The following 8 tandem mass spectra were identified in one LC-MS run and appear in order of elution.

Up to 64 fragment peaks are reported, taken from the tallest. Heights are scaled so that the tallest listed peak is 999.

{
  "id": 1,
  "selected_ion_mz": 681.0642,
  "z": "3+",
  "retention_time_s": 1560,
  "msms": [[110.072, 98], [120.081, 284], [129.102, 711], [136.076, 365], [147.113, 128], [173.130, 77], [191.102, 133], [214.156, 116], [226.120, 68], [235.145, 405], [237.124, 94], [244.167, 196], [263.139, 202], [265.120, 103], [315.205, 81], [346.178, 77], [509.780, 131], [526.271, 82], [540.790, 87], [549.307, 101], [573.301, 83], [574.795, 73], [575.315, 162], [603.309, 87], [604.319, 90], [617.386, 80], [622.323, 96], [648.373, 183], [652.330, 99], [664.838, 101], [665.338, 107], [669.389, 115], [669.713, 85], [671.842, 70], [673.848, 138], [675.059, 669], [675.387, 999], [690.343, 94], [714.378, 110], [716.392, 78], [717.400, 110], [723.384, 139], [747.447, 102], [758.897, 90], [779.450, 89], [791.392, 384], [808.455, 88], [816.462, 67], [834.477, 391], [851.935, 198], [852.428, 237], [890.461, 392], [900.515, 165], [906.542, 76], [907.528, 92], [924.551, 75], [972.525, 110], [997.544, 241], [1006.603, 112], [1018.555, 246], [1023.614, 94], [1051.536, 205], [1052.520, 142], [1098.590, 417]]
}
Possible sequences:
1. QLNKLVEVVKVTDLNSNK, 99%
Formula: C89H157N25O29
Monoisotopic mass: 2040.1579 Da
From protein: Acetolactate synthase small subunit (ilvN, Q6LZH7)
Interpreted peaks: y1-H2O = 129.10; y1 = 147.11; a2 = 214.16; y9++ = 509.78; y5 = 575.32; b11-NH3++ = 617.39; precursor-H2O+++ = 675.06; precursor-NH3+++ = 675.39; y6 = 690.34; y14++ = 779.45; y7 = 791.39; b7-NH3 = 808.46; y8 = 890.46; y16++ = 900.52; b8-H2O = 906.54; b8-NH3 = 907.53; b8 = 924.55; b9-NH3 = 1006.60; y9 = 1018.56; b9 = 1023.61
Probably co-isolated: VYTYSVVYAAPK/2 at m/z 680.86, with y2 = 244.17; b2 = 263.14; y3 = 315.21; y5 = 549.31; y6 = 648.37; y8 = 834.48; y10 = 1098.59

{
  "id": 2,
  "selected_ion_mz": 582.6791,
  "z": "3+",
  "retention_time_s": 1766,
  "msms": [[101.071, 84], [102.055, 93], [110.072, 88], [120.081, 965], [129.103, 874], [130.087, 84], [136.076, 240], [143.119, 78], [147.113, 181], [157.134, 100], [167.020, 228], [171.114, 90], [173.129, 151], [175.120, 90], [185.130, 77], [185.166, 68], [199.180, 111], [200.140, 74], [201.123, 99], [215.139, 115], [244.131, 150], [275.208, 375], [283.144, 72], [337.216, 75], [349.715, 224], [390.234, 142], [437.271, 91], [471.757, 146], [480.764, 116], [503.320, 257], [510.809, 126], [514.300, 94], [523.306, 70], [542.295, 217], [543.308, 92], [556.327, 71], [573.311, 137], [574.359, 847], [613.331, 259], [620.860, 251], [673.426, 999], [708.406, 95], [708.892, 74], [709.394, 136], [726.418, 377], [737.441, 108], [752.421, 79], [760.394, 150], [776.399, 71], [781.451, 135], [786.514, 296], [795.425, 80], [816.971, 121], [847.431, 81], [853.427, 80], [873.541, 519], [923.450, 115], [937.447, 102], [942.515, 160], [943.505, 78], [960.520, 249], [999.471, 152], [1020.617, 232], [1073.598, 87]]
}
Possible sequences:
1. LAKQDGIFSIVALDKK, 99%
Formula: C80H136N20O23
Monoisotopic mass: 1745.0087 Da
From protein: Conserved hypothetical archaeal protein (MMP0409, Q6M062)
Interpreted peaks: imm Q = 101.07; imm F = 120.08; y1-H2O = 129.10; y1-NH3 = 130.09; internal-GI-CO = 143.12; y1 = 147.11; a2 = 157.13; internal-GI = 171.11; internal-SI-CO = 173.13; b2 = 185.13; internal-AK = 200.14; internal-SI = 201.12; internal-DK = 244.13; y2 = 275.21; y6++ = 337.22; y3 = 390.23; y8++ = 437.27; b9-H2O++ = 471.76; b9++ = 480.76; y4 = 503.32; y9++ = 510.81; y5 = 574.36; b6 = 613.33; y6 = 673.43; b7-H2O = 708.41; y13-NH3++ = 708.89; b7-NH3 = 709.39; b7 = 726.42; y14++ = 781.45; y7 = 786.51; y15++ = 816.97; y8 = 873.54; b9-H2O = 942.52; b9-NH3 = 943.51; b9 = 960.52; y9 = 1020.62; b10 = 1073.60

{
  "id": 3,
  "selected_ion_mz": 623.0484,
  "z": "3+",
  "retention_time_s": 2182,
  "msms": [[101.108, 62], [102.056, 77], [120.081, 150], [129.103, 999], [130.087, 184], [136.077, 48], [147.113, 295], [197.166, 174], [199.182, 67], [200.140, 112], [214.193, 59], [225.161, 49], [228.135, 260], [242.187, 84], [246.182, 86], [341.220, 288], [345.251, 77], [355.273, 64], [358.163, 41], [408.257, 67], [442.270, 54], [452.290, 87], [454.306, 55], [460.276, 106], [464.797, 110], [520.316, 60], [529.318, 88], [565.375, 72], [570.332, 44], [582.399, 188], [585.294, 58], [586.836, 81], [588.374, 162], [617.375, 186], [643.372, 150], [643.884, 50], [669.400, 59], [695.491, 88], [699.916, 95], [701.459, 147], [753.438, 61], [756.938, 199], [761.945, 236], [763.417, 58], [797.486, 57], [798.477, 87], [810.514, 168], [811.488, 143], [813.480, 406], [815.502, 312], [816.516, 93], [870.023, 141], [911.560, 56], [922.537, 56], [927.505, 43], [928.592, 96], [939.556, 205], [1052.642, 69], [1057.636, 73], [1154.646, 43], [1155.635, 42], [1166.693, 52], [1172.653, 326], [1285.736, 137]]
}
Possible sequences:
1. KIINLIDELNLKDVVK, 99%
Formula: C85H151N21O25
Monoisotopic mass: 1866.1190 Da
From protein: Glycosyl transferase, group 1 (MMP0356, Q6M0B5)
Interpreted peaks: a1 = 101.11; imm E = 102.06; y1-H2O = 129.10; y1-NH3 = 130.09; y1 = 147.11; internal-IN-CO = 200.14; a2 = 214.19; b2-NH3 = 225.16; internal-IN = 228.14; b2 = 242.19; y2 = 246.18; internal-IIN = 341.22; y3 = 345.25; b3 = 355.27; internal-IDE = 358.16; y7++ = 408.26; y4-H2O = 442.27; b4-NH3 = 452.29; internal-IINL = 454.31; y4 = 460.28; y8++ = 464.80; y9-H2O++ = 520.32; y9++ = 529.32; b5-NH3 = 565.38; b5 = 582.40; y10++ = 586.84; y5 = 588.37; precursor-NH3+++ = 617.38; y11++ = 643.37; b6 = 695.49; y12++ = 699.92; y6 = 701.46; b13-NH3++ = 753.44; y13++ = 756.94; b13++ = 761.95; y7-H2O = 797.49; y7-NH3 = 798.48; b7 = 810.51; b14++ = 811.49; y14++ = 813.48; y7 = 815.50; y15++ = 870.02; y8-NH3 = 911.56; b8-NH3 = 922.54; y8 = 928.59; b8 = 939.56; b9 = 1052.64; y9 = 1057.64; y10-H2O = 1154.65; y10-NH3 = 1155.64; b10 = 1166.69; y10 = 1172.65; y11 = 1285.74

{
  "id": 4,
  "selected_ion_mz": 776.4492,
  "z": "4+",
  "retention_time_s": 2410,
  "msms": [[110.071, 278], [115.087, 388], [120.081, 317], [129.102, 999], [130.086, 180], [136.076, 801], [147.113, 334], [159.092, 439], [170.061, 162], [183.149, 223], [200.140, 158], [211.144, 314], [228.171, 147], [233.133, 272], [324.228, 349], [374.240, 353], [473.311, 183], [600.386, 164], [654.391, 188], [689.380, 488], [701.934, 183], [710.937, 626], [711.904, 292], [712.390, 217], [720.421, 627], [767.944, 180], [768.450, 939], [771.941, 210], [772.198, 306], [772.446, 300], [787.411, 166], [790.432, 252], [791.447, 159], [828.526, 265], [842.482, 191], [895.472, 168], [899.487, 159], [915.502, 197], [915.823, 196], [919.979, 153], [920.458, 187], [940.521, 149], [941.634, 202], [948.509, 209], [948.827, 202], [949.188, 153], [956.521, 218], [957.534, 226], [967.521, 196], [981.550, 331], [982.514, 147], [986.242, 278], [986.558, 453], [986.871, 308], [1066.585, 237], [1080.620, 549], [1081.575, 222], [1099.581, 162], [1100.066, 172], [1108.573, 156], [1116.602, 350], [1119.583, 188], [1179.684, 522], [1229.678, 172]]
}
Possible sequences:
1. TFTVRPSPGPHSMDKSLPLLLVVRDVLK, 90%
Formula: C141H236N38O38S
Monoisotopic mass: 3101.7423 Da
From protein: Small ribosomal subunit protein eS4 (rps4e, P62428)
Interpreted peaks: imm H = 110.07; imm F = 120.08; y1-H2O = 129.10; y1-NH3 = 130.09; y1 = 147.11; precursor-H2O++++ = 771.94; precursor-NH3++++ = 772.20; precursor-NH3++++ M+1 = 772.45; y7 = 828.53; b25+++ = 915.50; b17++ = 919.98; b26+++ = 948.51; y19++ = 1080.62; b20++ = 1081.58

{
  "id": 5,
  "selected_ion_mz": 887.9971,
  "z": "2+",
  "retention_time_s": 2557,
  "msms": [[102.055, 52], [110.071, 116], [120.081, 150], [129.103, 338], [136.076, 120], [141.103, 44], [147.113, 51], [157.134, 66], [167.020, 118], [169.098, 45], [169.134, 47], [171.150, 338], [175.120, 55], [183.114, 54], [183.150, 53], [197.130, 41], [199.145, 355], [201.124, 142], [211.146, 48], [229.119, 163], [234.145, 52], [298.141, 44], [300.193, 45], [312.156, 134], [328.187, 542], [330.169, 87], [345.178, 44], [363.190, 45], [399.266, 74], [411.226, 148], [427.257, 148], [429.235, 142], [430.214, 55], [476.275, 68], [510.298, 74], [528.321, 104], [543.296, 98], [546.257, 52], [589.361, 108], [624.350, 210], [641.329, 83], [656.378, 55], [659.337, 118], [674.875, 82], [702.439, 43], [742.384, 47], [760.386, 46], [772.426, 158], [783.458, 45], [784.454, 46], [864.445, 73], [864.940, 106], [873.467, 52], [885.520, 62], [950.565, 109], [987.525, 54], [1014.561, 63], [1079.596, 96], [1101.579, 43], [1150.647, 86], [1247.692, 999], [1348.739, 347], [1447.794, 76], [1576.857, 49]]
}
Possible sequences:
1. VVEVTPAEFTIIIESK, 99%
Formula: C82H135N17O26
Monoisotopic mass: 1773.9764 Da
From protein: UPF0179 protein MMP1679 (MMP1679, Q6LWN0)
Interpreted peaks: imm E = 102.06; imm F = 120.08; y1-H2O = 129.10; internal-PA-CO = 141.10; y1 = 147.11; internal-PA = 169.10; a2 = 171.15; internal-VT-H2O = 183.11; b2 = 199.15; internal-VT = 201.12; internal-VE = 229.12; y2 = 234.15; internal-PAE = 298.14; a3 = 300.19; internal-EVT-H2O = 312.16; b3 = 328.19; internal-EVT = 330.17; y3-H2O = 345.18; y3 = 363.19; b4 = 427.26; internal-VEVT = 429.24; y4 = 476.28; b5-H2O = 510.30; internal-PAEFT = 546.26; y5 = 589.36; y11++ = 624.35; y12++ = 674.88; y6 = 702.44; y8 = 950.57; y9 = 1079.60; y10 = 1150.65; y11 = 1247.69; y12 = 1348.74; y13 = 1447.79; y14 = 1576.86

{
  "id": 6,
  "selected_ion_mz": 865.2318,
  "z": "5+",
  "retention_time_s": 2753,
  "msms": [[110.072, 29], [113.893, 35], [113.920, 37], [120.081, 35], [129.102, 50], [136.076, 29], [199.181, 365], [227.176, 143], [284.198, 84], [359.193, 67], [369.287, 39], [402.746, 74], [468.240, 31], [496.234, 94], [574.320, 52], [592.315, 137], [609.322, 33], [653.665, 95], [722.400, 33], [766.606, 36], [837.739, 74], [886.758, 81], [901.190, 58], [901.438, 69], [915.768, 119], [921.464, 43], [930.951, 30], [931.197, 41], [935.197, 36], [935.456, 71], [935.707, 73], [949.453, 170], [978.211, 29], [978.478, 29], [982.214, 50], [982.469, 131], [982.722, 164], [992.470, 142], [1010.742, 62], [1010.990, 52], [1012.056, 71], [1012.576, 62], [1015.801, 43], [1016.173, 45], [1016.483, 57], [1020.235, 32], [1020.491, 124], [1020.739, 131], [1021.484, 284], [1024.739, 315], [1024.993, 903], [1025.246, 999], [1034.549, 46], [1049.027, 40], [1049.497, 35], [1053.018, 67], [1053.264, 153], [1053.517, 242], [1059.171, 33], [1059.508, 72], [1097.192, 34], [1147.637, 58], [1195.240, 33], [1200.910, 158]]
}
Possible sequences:
1. LLGLGMHPTLNLSETSFWNHDEREVFDTYDRVFNLR, 90%
Formula: C194H289N53O58S
Monoisotopic mass: 4321.1015 Da
From protein: Gamma-glutamyl:cysteine ligase YbdK (ATP-grasp superfamily) (MMP0437, Q6M035)
Interpreted peaks: imm H = 110.07; imm F = 120.08; imm Y = 136.08; a2 = 199.18; b2 = 227.18; b3 = 284.20; y6++ = 402.75; b11++ = 574.32; y9++ = 592.32; y15+++ = 653.67; b7 = 722.40; y19+++ = 837.74; y20+++ = 886.76; y21+++ = 915.77; y22+++ = 949.45; y23+++ = 992.47; y24+++ = 1021.48; y25+++ = 1059.17; y25+++ M+1 = 1059.51; y26+++ = 1097.19; b11 = 1147.64; y29+++ = 1200.91

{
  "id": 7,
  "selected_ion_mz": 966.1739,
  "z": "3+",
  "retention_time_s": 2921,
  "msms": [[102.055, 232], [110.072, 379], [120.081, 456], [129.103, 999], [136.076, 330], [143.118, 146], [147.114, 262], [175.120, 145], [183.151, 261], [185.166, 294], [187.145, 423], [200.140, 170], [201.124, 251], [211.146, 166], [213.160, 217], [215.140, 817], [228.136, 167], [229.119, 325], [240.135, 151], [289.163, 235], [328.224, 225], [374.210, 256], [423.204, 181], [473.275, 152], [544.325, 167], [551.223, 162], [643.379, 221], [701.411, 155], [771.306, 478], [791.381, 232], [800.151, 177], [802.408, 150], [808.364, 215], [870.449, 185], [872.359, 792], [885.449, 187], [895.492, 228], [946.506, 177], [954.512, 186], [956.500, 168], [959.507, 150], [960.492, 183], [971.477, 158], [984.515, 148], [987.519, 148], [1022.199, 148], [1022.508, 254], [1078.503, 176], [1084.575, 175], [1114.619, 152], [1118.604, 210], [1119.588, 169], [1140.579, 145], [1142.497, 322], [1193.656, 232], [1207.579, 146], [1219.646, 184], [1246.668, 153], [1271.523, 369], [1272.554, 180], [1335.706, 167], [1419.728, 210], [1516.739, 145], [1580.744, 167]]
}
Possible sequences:
1. TLLPYLVAVTASSPIVEGNVTGYM(+15.99)DNR, 90%
Formula: C128H206N32O42S
Monoisotopic mass: 2895.4688 Da
From protein: Gamma-glutamyl:cysteine ligase YbdK (ATP-grasp superfamily) (MMP0437, Q6M035)
Interpreted peaks: imm E = 102.06; imm Y = 136.08; y1 = 175.12; a2 = 187.15; b2 = 215.14; y2 = 289.16; b3 = 328.22; internal-LPY = 374.21; internal-PYLV = 473.28; y4 = 551.22; internal-PYLVAV = 643.38; y6 = 771.31; y7-CH4SO = 808.36; y7 = 872.36; precursor-NH3+++ = 960.49; y10 = 1142.50; y11 = 1271.52; y14-CH4SO = 1516.74; y14 = 1580.74

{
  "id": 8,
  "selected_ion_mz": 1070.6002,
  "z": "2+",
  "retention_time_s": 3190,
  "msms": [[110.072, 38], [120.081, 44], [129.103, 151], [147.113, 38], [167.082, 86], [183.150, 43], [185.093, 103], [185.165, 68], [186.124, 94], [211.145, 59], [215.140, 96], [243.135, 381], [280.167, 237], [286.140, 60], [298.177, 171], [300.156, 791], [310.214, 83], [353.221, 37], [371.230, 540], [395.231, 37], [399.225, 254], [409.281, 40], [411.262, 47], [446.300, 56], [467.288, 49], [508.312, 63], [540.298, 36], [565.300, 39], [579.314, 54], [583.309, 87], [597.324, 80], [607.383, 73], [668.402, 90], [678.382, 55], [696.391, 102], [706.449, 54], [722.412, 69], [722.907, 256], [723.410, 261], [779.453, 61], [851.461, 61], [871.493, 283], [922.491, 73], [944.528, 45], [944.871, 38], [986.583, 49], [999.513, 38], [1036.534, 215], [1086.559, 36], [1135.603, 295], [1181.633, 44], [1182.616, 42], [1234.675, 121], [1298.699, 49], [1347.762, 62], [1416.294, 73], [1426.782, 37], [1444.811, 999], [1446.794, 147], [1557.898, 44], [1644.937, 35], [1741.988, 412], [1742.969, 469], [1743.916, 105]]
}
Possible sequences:
1. IEGVPSLPLVVNAEFESLVK, 99%
Formula: C99H162N22O30
Monoisotopic mass: 2139.1827 Da
From protein: Large ribosomal subunit protein uL4 (rpl4, P60846)
Interpreted peaks: imm F = 120.08; y1-H2O = 129.10; y1 = 147.11; internal-PS-H2O = 167.08; internal-LP-CO = 183.15; internal-PS = 185.09; internal-LP = 211.15; a2 = 215.14; b2 = 243.14; internal-PSL-H2O = 280.17; internal-EGV = 286.14; internal-PSL = 298.18; b3 = 300.16; internal-PLV = 310.21; a4 = 371.23; internal-PSLP = 395.23; b4 = 399.23; internal-PLVV = 409.28; internal-SLPL = 411.26; y4 = 446.30; internal-PSLPL = 508.31; b6-H2O = 565.30; b6 = 583.31; internal-PSLPLV = 607.38; a7 = 668.40; b7-H2O = 678.38; b7 = 696.39; y6 = 722.41; y13++ = 722.91; y13++ M+1 = 723.41; y14++ = 779.45; y7 = 851.46; y16++ = 871.49; y8 = 922.49; y9 = 1036.53; y10 = 1135.60; y11 = 1234.68; y12 = 1347.76; y13-H2O = 1426.78; y13 = 1444.81; y14 = 1557.90; y15 = 1644.94; y16 = 1741.99

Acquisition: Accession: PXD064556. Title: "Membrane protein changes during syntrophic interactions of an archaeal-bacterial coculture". The study covers Nitratidesulfovibrio vulgaris str. Hildenborough and Methanococcus maripaludis S2. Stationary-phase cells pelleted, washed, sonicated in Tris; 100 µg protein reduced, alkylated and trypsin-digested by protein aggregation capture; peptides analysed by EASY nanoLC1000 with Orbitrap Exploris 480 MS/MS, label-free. The enzyme used for digestion was trypsin. Note that the data were acquired on Orbitrap Exploris 480 with HCD fragmentation.